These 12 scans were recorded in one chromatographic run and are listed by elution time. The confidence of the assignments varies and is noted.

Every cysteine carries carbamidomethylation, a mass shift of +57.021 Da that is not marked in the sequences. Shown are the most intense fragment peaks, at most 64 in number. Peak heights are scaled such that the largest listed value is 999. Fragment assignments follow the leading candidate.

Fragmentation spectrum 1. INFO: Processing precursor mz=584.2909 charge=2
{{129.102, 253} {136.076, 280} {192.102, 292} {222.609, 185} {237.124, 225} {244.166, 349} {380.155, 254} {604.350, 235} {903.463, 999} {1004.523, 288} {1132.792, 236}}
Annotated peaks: y6 604.350 | y9 +GNQ 903.463 | y10 +T 1004.523 | a2 237.124 | Y immonium 136.076
Matches:
  YTGNQAVASTR [0.90]
Protein's organism: Solanum lycopersicum

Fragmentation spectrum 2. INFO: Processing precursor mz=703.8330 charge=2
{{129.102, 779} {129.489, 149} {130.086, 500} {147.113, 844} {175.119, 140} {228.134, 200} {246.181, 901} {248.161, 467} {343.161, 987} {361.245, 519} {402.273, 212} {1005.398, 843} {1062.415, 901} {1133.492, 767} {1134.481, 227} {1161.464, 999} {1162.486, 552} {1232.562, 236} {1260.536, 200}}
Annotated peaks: y1 +K 147.113 | y2 +V 246.181 | y4 +GV 402.273 | b8 1005.398 | b9 +G 1062.415 | b10 +V 1161.464 | b11 +V 1260.536 | y1-H2O 129.102 | y1-NH3 130.086 | a10 1133.492 | a11 1232.562
Matches:
  SQREEEMDGVVK [0.90]
Protein's organism: Solanum lycopersicum

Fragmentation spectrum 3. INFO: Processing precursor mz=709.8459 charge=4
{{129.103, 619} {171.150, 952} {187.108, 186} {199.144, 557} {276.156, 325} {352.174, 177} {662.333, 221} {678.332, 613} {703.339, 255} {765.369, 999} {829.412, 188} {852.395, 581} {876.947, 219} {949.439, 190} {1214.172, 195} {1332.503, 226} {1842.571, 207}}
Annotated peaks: y2 +EK 276.156 | y6 678.332 | y7 +S 765.369 | y8 +S 852.395 | b2 +VV 199.144 | b17^3+ 662.333 | y1-H2O 129.103 | a2 171.150
Matches:
  VVEEEIKKNENQESINTSSSSLDEK [0.60]

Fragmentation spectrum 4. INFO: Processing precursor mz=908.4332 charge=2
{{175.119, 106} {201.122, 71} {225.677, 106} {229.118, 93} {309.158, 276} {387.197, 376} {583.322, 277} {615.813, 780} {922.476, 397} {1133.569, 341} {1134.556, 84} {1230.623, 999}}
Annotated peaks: y1 +R 175.119 | y3 +PD 387.197 | y5 +PV 583.322 | y8 +PNQ 922.476 | y10 +PN 1133.569 | y11 +P 1230.623 | y11^2+ 615.813 | b2 +DI 229.118 | a2 201.122 | internal PPN 309.158
Matches:
  DINDQPPNPNQPVPDR [0.90]
Protein's organism: Solanum lycopersicum

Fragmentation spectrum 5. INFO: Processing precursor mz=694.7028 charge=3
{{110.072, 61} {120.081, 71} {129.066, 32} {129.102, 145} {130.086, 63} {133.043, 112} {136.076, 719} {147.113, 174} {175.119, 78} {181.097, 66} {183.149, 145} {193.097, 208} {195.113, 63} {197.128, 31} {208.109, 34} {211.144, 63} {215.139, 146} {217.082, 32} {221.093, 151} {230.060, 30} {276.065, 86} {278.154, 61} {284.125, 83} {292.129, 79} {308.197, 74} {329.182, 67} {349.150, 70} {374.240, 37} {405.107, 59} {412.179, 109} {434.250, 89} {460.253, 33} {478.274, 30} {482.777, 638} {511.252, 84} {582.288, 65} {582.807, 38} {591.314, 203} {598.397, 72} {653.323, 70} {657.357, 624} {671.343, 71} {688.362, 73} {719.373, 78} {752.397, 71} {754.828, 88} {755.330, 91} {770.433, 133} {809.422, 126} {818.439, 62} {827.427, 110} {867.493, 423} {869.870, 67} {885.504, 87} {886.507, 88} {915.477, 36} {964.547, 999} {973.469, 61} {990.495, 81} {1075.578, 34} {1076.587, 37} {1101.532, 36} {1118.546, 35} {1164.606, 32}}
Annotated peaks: y1 +K 147.113 | y3 +QV 374.240 | y6 +PAD 657.357 | y6^2+ 329.182 | y7 +L 770.433 | y8 +P 867.493 | y8^2+ 434.250 | y9 +P 964.547 | y9^2+ 482.777 | b8 827.427 | b9 +Y 990.495 | b10 +Q 1118.546 | y1-H2O 129.102 | y1-NH3 130.086 | y10-NH3 1075.578 | b5-H2O 582.288 | b6-H2O 653.323 | b7-H2O 752.397 | b8-H2O 809.422 | b9-NH3 973.469 | a2 215.139 | internal PL-CO 183.149 | internal GY-CO 193.097 | internal PP 195.113 | internal PL 211.144 | internal GY 221.093 | internal PAD 284.125 | internal YQ 292.129 | internal PPL 308.197 | internal GYQ 349.150 | internal PADQV 511.252 | internal PPLPAD 591.314 | Y immonium 136.076 | y10-NH3 isotope 1076.587
Matches:
  ELDKNAVGYQPPLPADQVK [0.99]
Protein's organism: Solanum lycopersicum

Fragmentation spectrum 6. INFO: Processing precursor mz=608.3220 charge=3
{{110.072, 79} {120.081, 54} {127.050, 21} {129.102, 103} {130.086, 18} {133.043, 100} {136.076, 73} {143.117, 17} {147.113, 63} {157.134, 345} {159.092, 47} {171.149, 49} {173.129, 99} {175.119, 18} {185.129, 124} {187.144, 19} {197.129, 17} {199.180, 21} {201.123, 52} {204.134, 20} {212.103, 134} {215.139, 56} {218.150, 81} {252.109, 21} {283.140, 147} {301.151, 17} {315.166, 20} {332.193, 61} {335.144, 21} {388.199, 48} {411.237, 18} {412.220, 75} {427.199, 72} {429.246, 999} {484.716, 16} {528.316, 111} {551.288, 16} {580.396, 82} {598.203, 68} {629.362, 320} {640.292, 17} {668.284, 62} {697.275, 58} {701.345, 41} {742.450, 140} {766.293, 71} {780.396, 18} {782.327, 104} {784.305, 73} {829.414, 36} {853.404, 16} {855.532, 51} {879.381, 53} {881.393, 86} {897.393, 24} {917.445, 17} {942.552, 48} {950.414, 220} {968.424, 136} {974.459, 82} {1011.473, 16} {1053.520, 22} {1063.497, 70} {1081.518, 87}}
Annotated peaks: y1 +K 147.113 | y2 +A 218.150 | y3 +N 332.193 | y4 +P 429.246 | y5 +V 528.316 | y6 +T 629.362 | y7 +I 742.450 | y8 +L 855.532 | y9 +S 942.552 | b2 +AL 185.129 | b6 668.284 | b7 +N 782.327 | b8 +V 881.393 | b9 +S 968.424 | b9^2+ 484.716 | b10 +L 1081.518 | y1-H2O 129.102 | y1-NH3 130.086 | y2-NH3 201.123 | y3-NH3 315.166 | y4-H2O 411.237 | y4-NH3 412.220 | b9-H2O 950.414 | b10-H2O 1063.497 | a2 157.134 | a6 640.292 | a8 853.404 | a10 1053.520 | internal IT-CO 187.144 | internal VP 197.129 | internal PN 212.103 | internal IT 215.139 | internal HN 252.109 | internal PNA 283.140 | internal NVS 301.151 | H immonium 110.072 | C(cam) immonium 133.043
Matches:
  ALCADHNVSLITVPNAK [0.99]
Protein's organism: Solanum lycopersicum

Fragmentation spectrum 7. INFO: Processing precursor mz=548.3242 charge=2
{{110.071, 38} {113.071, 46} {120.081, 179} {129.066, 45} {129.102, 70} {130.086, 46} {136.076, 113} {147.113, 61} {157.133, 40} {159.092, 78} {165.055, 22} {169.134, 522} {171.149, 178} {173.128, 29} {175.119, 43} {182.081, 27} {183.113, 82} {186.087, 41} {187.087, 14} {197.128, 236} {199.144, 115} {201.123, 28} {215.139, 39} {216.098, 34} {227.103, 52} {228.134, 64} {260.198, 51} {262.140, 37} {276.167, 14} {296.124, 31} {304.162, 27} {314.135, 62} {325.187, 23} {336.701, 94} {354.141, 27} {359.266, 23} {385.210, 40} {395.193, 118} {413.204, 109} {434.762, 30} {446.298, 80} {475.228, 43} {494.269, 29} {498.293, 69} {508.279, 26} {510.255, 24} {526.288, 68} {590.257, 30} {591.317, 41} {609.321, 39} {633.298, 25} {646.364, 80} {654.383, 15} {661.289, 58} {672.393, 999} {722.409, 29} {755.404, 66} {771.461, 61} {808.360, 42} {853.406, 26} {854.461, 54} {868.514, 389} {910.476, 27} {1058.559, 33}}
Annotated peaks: y1 +K 147.113 | y2 +L 260.198 | y3 +V 359.266 | y4 +S 446.298 | y6 +PE 672.393 | y6^2+ 336.701 | y7 +V 771.461 | y8 +P 868.514 | y8^2+ 434.762 | b2 +GA 129.066 | b3 +V 228.134 | b4 +P 325.187 | y1-H2O 129.102 | y1-NH3 130.086 | y6-H2O 654.383 | internal PES-H2O 296.124 | internal PES 314.135 | internal VPES 413.204 | internal PVPES 510.255 | internal PESVL 526.288 | internal PVPESV 609.321
Matches:
  GAVPVPESVLK [0.99]
Protein's organism: Solanum lycopersicum

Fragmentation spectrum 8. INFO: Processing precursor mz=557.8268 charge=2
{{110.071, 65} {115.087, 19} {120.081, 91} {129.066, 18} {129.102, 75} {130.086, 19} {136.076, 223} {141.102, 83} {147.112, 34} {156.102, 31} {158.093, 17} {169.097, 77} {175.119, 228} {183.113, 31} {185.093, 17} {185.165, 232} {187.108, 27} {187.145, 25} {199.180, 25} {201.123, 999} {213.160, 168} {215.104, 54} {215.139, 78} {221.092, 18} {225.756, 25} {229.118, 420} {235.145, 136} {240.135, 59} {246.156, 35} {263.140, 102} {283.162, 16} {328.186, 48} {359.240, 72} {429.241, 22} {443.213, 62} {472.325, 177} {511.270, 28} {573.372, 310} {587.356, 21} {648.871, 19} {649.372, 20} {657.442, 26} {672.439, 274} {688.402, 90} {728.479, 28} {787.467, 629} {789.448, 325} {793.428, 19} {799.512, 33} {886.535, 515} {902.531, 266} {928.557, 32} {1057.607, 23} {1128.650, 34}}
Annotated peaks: y1 +R 175.119 | y2 +A 246.156 | y3 +I 359.240 | y4 +L 472.325 | y5 +T 573.372 | y6 +V 672.439 | y7 +D 787.467 | y8 +V 886.535 | b2 +DI 229.118 | b3 +V 328.186 | b4 +D 443.213 | y1-NH3 158.093 | a2 201.123 | internal IV-CO 185.165 | internal VD-CO 187.108 | internal TL-CO 187.145 | internal IV 213.160 | internal VD 215.104 | internal TL 215.139
Matches:
  DIVDVTLIAR [0.99]
Protein's organism: Solanum lycopersicum
Likely interfering peptide: VYIPAAEEAAVAALKR, 3+, precursor 557.99. Ions: b2 263.140 | y6 657.442 | y7 728.479 | y8 799.512 | y9 928.557

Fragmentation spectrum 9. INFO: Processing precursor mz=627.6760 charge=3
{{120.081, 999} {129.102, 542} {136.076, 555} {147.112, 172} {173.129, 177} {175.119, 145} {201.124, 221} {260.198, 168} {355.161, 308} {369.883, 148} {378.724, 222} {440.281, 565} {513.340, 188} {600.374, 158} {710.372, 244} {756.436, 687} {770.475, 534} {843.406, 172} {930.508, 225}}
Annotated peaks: y1 +K 147.112 | y2 +L 260.198 | y5 +GPV 513.340 | y6 +S 600.374 | y8 +GL 770.475 | y9 +C 930.508 | b4 355.161 | y1-H2O 129.102 | internal PEQIIE 710.372
Matches:
  GAPEQIIELCGLSGPVLK [0.90]
Protein's organism: Solanum lycopersicum

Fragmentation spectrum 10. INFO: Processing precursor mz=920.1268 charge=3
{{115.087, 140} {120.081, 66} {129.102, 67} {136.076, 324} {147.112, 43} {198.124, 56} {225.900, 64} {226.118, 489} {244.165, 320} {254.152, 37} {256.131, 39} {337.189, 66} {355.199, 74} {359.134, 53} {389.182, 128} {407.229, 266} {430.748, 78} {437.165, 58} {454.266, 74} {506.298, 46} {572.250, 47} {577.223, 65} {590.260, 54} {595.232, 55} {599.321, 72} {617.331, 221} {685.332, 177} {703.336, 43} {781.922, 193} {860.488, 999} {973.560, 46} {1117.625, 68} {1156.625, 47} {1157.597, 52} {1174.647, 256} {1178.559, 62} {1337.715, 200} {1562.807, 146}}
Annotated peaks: y1 +K 147.112 | y2 +P 244.165 | y3 +Y 407.229 | y4 +V 506.298 | y8 860.488 | y8^2+ 430.748 | y11 +GSI 1117.625 | y12 +G 1174.647 | y13 +Y 1337.715 | y15 +PQ 1562.807 | y15^2+ 781.922 | b4 437.165 | b6 +SA 595.232 | y1-H2O 129.102 | y12-H2O 1156.625 | b6-H2O 577.223 | b12-H2O 1178.559 | internal PQ-CO 198.124 | internal PQ 226.118 | internal PGT 256.131 | internal GSIP 355.199 | internal PQY 389.182 | internal PGTVV 454.266 | internal PQYGGS 590.260 | internal PGTVVY 617.331 | F immonium 120.081 | Y immonium 136.076
Matches:
  GTYDSAIGNFGIPQYGGSIPGTVVYPK [0.90]
Protein's organism: Solanum lycopersicum

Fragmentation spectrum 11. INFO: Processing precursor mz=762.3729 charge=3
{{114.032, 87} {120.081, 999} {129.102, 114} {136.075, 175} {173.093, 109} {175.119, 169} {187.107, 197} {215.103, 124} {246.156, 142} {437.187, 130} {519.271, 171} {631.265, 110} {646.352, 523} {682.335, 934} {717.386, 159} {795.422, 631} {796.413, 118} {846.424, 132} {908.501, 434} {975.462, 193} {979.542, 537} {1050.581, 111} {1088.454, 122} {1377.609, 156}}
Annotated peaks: y1 +R 175.119 | y2 +A 246.156 | y4 +CL 519.271 | y5 +Y 682.335 | y6 +L 795.422 | y7 +L 908.501 | y8 +A 979.542 | y9 +A 1050.581 | b8^2+ 437.187 | b10 +TN 1088.454 | b13 +FAA 1377.609 | F immonium 120.081 | Y immonium 136.075
Matches:
  IDYGTGHETNFAALLYCLAR [0.99]
Protein's organism: Solanum lycopersicum

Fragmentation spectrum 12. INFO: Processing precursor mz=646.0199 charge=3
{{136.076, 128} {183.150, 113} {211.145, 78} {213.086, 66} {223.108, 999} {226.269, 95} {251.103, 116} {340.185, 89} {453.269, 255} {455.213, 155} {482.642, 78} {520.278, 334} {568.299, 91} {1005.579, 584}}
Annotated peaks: y4 520.278 | y8 1005.579 | b2 +SY 251.103 | a2 223.108 | internal PL-CO 183.150 | internal PL 211.145 | internal DP 213.086 | internal PLE 340.185 | internal PLEL 453.269 | internal DPLE 455.213 | Y immonium 136.076
Matches:
  SYDPLELIPLKFPFEK [0.60]

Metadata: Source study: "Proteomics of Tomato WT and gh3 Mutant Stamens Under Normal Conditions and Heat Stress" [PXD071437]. Organism of origin: Solanum lycopersicum. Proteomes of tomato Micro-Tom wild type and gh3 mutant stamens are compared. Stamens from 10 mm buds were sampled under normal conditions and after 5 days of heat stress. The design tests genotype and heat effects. Sample details: strain: Micro-Tom; material: stamens from 10 mm floral buds. The proteins were cleaved with trypsin. The data come from Q Exactive.